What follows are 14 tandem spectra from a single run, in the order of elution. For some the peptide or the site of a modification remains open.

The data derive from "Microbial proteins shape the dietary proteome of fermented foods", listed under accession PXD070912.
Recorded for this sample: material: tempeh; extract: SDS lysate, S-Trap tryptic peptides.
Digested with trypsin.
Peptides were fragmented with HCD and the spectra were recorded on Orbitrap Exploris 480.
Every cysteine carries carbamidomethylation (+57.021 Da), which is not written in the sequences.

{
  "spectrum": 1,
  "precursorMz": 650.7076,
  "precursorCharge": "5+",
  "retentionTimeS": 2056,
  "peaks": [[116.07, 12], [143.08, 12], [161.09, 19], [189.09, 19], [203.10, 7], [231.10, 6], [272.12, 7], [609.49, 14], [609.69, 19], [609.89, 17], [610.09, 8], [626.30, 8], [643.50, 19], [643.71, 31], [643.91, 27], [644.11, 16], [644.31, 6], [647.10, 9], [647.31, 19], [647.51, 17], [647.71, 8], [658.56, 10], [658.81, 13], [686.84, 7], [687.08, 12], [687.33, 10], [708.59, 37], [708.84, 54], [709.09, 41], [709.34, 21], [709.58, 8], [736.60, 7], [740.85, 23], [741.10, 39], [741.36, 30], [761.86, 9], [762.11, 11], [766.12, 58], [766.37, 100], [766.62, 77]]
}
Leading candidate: STTESIQRGQGQQEQHEQGEKWEHGAQR
Certainty: about even
Measured neutral mass: 3248.502 Da
What each peak is: p-NH3^5+ (647.31), b(2) (189.09), a(2) (161.09), p-NH3^5+ M+1 (647.51), p-H2O^5+ (647.10), p-NH3^5+ M+2 (647.71), b(3)-H2O (272.12)

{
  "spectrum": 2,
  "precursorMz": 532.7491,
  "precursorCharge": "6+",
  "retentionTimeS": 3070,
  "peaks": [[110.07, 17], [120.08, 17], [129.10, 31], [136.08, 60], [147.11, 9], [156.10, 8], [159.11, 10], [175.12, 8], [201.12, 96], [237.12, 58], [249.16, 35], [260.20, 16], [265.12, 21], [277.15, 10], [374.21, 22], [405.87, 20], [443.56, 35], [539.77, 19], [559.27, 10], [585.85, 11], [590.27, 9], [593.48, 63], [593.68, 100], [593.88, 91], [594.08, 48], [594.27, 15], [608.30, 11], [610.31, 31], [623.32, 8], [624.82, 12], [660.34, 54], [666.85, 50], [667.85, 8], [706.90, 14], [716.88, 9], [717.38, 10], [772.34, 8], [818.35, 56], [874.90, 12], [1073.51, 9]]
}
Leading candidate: DIGDINRTNERDEGYDLHDEANFKQAR
Certainty: about even
Measured neutral mass: 3190.451 Da
What each peak is: a(2) (201.12), imm(Y) (136.08), y(11)^3+ (443.56), y(3) (374.21), y(10)^3+ (405.87), y(9)^2+ (539.77), imm(F) (120.08), imm(H) (110.07), b(15)^2+ (874.90), y(10)^2+ (608.30), y(1) (175.12)

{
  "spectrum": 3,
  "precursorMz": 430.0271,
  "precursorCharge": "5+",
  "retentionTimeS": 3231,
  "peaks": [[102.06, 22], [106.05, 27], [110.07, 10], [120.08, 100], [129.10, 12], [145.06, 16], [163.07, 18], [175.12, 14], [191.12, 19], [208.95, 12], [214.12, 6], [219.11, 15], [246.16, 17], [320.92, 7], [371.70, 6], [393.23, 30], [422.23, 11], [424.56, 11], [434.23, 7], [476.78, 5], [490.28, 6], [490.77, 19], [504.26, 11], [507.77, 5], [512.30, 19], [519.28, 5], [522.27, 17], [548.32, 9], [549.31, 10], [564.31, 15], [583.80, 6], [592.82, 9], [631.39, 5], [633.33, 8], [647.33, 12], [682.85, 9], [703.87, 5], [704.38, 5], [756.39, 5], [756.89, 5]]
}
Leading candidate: FAVDEHNKKQNSLLEFAR
Certainty: highly likely
Elemental formula: C95H148N28O29; Error: +1.1 ppm; Bonds covered: 6 of 17; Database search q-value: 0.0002; Measured neutral mass: 2145.099 Da
What each peak is: imm(F) (120.08), y(3) (393.23), imm(E) (102.06), a(2) (191.12), y(2) (246.16), y(4) (522.27), b(2) (219.11), y(1) (175.12), y(4)-H2O (504.26), imm(H) (110.07), b(13)^2+ M+1 (756.89), b(13)^2+ (756.39)

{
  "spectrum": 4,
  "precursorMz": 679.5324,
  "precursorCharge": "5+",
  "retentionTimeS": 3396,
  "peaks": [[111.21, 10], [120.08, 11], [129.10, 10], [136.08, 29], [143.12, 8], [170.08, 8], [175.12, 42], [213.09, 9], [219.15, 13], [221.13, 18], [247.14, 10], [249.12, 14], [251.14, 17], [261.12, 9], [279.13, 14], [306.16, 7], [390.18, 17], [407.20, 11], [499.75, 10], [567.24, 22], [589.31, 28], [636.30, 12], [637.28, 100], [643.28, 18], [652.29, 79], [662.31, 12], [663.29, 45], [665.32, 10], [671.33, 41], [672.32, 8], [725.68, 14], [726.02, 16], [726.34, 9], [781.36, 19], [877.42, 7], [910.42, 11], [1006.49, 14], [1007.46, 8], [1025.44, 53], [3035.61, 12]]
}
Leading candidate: VFYLAGNPDIEYPETM[+15.9949]QQQQQQKSHGGRK
Certainty: about even
Measured neutral mass: 3392.626 Da
What each peak is: y(17)^3+ (671.33), imm(Y) (136.08), y(18)^3+ (725.68), y(17)^2+ (1006.49), a(2) (219.15), imm(F) (120.08), b(2) (247.14), y(1)-H2O (129.10)

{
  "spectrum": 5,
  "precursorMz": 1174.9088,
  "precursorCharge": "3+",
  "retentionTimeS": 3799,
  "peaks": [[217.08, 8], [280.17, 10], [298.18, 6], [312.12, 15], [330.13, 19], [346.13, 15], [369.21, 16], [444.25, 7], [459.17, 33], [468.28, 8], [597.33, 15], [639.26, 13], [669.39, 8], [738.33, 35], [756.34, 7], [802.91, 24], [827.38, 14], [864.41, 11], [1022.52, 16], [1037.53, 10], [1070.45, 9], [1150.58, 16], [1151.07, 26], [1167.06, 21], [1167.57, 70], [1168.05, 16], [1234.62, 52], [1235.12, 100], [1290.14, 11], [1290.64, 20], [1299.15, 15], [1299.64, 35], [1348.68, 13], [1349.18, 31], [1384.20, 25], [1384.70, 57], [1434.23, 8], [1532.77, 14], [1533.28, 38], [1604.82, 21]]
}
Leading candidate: [+42.0106]-ASEEPTVAVEPAPEPATAEPPPEEKEEPKPEAK
Certainty: highly likely
Elemental formula: C154H240N36O58; Error: +3.1 ppm; Bonds covered: 11 of 32; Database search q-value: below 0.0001; Measured neutral mass: 3521.705 Da
What each peak is: y(23)^2+ M+1 (1235.12), y(26)^2+ M+1 (1384.70), y(23)^2+ (1234.62), y(29)^2+ M+1 (1533.28), y(24)^2+ M+1 (1299.64), b(7)-H2O (738.33), b(4) (459.17), y(25)^2+ M+1 (1349.18), y(21)^2+ M+1 (1151.07), y(26)^2+ (1384.20), y(14)^2+ (802.91), y(14) (1604.82), y(24)-NH3^2+ (1290.64), b(3) (330.13), y(21)^2+ (1150.58), int(PTVA) (369.21), y(24)^2+ (1299.15), int(SEE) (346.13), b(3)-H2O (312.12), int(PTVAVE) (597.33), b(8) (827.38), y(29)^2+ (1532.77), y(25)^2+ (1348.68), b(6)-H2O (639.26), y(24)-H2O^2+ (1290.14), y(19)^2+ (1037.53), int(PTV-H2O) (280.17), y(6) (669.39), int(PTVAV) (468.28), int(SE) (217.08), y(4) (444.25), b(7) (756.34), int(PTV) (298.18)

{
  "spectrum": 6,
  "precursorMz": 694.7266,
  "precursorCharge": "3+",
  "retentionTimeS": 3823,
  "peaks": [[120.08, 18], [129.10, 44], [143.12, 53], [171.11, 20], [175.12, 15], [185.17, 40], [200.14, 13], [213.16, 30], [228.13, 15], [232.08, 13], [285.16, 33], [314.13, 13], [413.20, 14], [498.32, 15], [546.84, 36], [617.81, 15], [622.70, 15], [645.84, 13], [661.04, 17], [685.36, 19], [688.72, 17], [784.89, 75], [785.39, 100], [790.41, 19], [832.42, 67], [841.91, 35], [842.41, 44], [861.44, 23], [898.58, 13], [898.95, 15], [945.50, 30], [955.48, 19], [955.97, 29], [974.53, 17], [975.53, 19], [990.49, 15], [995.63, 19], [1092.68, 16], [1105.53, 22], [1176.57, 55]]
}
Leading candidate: TDGEQALKFPPPKVIQVSK
Certainty: about even
Measured neutral mass: 2081.158 Da
What each peak is: y(1)-H2O (129.10), y(10)^2+ (546.84), y(9) (995.63), imm(F) (120.08), p-H2O^3+ (688.72), y(18)^3+ (661.04), y(10) (1092.68), b(9) (990.49), y(17)^3+ (622.70), y(9)^2+ (498.32), y(8) (898.58)

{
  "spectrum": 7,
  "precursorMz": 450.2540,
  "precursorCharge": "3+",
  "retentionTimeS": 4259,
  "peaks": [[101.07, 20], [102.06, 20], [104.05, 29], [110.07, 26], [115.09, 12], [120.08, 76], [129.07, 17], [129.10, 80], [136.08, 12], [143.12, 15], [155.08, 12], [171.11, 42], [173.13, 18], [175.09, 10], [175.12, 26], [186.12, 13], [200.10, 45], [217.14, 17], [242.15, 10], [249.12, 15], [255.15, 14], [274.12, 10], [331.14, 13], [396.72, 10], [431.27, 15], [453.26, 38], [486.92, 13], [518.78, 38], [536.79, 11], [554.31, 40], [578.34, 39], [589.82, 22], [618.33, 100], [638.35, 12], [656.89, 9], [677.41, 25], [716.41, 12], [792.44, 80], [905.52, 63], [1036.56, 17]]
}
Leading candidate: IGAAMLDVFKQR
Certainty: almost certain
Elemental formula: C60H101N17O16S; Error: +5.1 ppm; Bonds covered: 10 of 11; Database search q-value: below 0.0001; Measured neutral mass: 1347.740 Da
What each peak is: y(11)^2+ (618.33), y(6) (792.44), imm(F) (120.08), y(7) (905.52), int(GAA) (200.10), b(2) (171.11), y(9)^2+ (554.31), y(4) (578.34), y(8)^2+ (518.78), y(7)^2+ (453.26), imm(M) (104.05), y(1) (175.12), y(5) (677.41), y(10)^2+ (589.82), imm(Q) (101.07), y(8) (1036.56), int(GA) (129.07), a(2) (143.12), y(3) (431.27), int(GAAM) (331.14), int(AAM) (274.12), b(3) (242.15), y(6)^2+ (396.72)

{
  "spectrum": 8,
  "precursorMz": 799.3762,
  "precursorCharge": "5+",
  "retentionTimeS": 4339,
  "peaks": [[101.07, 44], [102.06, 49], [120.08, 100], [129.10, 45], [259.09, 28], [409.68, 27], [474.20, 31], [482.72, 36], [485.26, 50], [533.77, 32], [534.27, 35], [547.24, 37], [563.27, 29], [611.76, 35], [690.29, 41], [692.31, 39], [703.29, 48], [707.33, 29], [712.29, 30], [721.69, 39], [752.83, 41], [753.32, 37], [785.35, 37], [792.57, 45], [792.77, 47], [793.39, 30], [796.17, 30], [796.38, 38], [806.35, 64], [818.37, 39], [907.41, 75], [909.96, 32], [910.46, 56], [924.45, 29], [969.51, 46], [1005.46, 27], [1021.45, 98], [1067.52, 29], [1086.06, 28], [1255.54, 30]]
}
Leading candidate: QGQHQQQEEEGGSVLSGFSKHFLAQSFNTNEDTAEK
Certainty: highly likely
Elemental formula: C169H254N50O63; Error: +5.9 ppm; Bonds covered: 12 of 35; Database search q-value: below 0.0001; Measured neutral mass: 3991.845 Da
What each peak is: imm(F) (120.08), y(9) (1021.45), y(8) (907.41), y(7) (806.35), imm(E) (102.06), b(13)-H2O^2+ (703.29), y(1)-H2O (129.10), a(1) (101.07), b(14)-H2O^2+ (752.83), b(6)-NH3 (690.29), b(15)^2+ (818.37), y(6) (692.31), b(14)-NH3^2+ (753.32), b(9)^2+ (547.24), b(8)^2+ (482.72), b(10)^2+ (611.76), b(8)-NH3^2+ (474.20), y(11) (1255.54), b(13)^2+ (712.29), y(5) (563.27), y(26)^3+ (924.45), b(6) (707.33), int(EE) (259.09), b(7)-NH3^2+ (409.68)

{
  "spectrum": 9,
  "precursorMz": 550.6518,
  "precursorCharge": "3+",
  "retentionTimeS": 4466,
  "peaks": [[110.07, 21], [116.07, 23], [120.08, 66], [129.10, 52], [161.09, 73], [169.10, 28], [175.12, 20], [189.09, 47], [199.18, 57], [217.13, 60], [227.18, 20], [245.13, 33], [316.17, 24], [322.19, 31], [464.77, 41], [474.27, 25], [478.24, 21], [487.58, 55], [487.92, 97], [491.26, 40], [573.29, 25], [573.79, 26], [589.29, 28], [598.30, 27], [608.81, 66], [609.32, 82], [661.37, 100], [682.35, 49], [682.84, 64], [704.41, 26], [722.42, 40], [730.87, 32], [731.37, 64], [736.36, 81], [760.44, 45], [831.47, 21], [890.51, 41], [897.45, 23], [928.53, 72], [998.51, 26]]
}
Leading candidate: LLSGHTIPAVGLGTWK
Certainty: highly likely
Elemental formula: C77H124N20O20; Error: +2.1 ppm; Bonds covered: 6 of 15; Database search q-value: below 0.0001; Measured neutral mass: 1648.934 Da
What each peak is: y(6) (661.37), y(9) (928.53), a(2) (199.18), y(1)-H2O (129.10), y(7) (760.44), b(9) (890.51), y(9)^2+ (464.77), b(7) (722.42), y(4) (491.26), b(7)-H2O (704.41), y(2)-NH3 (316.17), y(8) (831.47), imm(H) (110.07), b(2) (227.18)

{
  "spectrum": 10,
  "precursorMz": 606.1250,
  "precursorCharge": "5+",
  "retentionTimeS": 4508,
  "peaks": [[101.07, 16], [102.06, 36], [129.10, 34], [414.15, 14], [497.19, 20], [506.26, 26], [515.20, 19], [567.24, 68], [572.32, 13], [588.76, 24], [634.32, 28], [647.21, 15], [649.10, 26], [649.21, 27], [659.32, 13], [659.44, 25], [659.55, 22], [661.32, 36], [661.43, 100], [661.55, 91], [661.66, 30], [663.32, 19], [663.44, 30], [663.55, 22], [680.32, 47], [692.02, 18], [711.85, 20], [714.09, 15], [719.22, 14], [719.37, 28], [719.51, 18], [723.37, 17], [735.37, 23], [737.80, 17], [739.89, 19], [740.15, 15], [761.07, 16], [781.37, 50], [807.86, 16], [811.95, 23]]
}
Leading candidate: AGGLQDKDGGLRELLVGKDDELLQTETR
Certainty: about even
Measured neutral mass: 3025.589 Da
What each peak is: imm(E) (102.06), y(5) (634.32), y(4) (506.26), b(16)^2+ (811.95), a(2) (101.07)

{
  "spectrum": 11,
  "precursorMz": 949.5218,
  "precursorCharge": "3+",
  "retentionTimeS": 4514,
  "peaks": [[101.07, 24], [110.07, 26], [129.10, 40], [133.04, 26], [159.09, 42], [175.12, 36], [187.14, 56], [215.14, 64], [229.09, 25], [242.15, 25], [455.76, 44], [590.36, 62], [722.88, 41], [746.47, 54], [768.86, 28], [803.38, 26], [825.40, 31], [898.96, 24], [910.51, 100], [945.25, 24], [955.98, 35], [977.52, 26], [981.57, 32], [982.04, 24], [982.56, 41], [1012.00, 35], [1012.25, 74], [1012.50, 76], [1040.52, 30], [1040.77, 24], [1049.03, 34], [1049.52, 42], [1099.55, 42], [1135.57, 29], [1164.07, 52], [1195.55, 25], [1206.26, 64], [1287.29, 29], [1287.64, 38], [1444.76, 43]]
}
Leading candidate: AAVAWEAGKPLSIETIEVAPPQKGEVR
Certainty: about even
Measured neutral mass: 2845.544 Da
What each peak is: y(8) (910.51), y(8)^2+ (455.76), imm(W) (159.09), y(1) (175.12), b(3) (242.15), imm(Q) (101.07), y(18)^2+ (982.04)

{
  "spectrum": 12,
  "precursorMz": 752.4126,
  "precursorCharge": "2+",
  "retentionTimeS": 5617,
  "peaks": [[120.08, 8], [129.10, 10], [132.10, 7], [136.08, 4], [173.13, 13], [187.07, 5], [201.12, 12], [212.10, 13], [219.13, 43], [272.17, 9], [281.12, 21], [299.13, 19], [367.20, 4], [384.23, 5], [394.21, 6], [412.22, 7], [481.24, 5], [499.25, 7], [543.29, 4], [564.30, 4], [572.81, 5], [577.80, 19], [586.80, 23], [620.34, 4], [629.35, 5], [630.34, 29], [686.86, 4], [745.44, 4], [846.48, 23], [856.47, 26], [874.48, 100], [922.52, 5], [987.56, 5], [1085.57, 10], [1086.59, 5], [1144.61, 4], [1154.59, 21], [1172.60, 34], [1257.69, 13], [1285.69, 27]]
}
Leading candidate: EGLTFRGIPNSISI
Certainty: highly likely
Elemental formula: C67H110N18O21; Error: +0.9 ppm; Bonds covered: 6 of 13; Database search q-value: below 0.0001; Measured neutral mass: 1502.811 Da
What each peak is: b(8) (874.48), y(2) (219.13), b(11) (1172.60), y(6) (630.34), b(12) (1285.69), b(8)-H2O (856.47), b(11)^2+ (586.80), a(8) (846.48), b(11)-H2O (1154.59), int(PNS-H2O) (281.12), b(11)-H2O^2+ (577.80), int(PNS) (299.13), int(PN) (212.10), a(12) (1257.69), y(2)-H2O (201.12), b(10) (1085.57), imm(F) (120.08), int(PNSIS) (499.25), y(1) (132.10), int(IPNS) (412.22), b(2) (187.07), y(10)-NH3 (1086.59), a(11) (1144.61), b(10)^2+ (543.29), b(13)^2+ (686.86)

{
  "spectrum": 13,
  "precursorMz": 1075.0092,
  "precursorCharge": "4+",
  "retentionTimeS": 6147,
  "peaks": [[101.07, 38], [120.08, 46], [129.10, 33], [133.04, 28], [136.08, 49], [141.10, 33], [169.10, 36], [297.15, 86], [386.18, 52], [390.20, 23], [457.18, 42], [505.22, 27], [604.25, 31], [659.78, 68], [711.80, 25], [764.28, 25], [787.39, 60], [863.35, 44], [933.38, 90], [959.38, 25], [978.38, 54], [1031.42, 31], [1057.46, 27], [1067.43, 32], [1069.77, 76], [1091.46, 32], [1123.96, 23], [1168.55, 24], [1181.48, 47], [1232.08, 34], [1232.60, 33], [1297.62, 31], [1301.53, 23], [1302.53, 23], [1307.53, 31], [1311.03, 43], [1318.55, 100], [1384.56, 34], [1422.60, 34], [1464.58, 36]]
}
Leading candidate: RPQGQDPIKYGDVFDVYGDLAQMPIAPEDAAM[+15.9949]MQSAEAR
Certainty: less likely
Not ruled out: RPQGQDPIKYGDVFDVYGDLAQMPIAPEDAAMM[+15.9949]QSAEAR (less likely)
The site of the modification is ambiguous.
Measured neutral mass: 4296.008 Da
What each peak is under the best match: imm(Y) (136.08), imm(F) (120.08), imm(Q) (101.07), b(22)^2+ (1232.08), y(13) (1422.60), y(12)-H2O (1307.53), b(23)^2+ (1297.62), y(13)^2+ (711.80), b(7)^2+ (390.20)

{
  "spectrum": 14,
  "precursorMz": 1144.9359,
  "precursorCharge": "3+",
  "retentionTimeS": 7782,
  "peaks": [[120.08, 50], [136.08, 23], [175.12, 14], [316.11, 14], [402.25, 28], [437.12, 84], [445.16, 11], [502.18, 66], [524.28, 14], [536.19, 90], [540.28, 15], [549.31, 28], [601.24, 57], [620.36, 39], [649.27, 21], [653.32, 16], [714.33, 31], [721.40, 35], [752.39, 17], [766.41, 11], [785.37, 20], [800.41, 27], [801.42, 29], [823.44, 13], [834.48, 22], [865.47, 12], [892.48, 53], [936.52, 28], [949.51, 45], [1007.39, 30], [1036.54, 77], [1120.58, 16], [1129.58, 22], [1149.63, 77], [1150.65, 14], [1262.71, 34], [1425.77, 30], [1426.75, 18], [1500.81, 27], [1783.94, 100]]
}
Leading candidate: [+42.0106]-SGEEGVIAVEPAAAAAAIPGEPMDIMTALQLVLR
Certainty: highly likely
Elemental formula: C150H250N38O49S2; Error: +5.2 ppm; Bonds covered: 9 of 33; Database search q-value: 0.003; Measured neutral mass: 3431.786 Da
What each peak is: y(16) (1783.94), b(5) (502.18), b(6) (601.24), y(16)^2+ (892.48), b(7) (714.33), y(13) (1500.81), b(8) (785.37), b(3) (316.11), y(1) (175.12), b(4) (445.16)